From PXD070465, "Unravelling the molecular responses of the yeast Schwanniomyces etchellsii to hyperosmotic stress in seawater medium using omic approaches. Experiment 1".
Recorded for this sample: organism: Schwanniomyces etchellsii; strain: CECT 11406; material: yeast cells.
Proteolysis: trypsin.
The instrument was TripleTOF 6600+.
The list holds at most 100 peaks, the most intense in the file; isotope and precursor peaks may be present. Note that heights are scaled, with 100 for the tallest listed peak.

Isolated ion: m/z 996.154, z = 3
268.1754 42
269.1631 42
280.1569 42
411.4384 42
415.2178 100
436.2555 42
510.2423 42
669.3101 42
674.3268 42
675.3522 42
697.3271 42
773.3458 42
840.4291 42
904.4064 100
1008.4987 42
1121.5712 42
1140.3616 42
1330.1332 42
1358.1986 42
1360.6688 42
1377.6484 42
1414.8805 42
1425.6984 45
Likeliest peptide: ATLEPTMTYIYTQLSQLQNDGSLDGAR [about even]
Peak annotations:
m/z 415.2178: b4
m/z 675.3522: y7
m/z 773.3458: y8-NH3
m/z 1008.4987: b9
m/z 1121.5712: b10
m/z 1360.6688: y13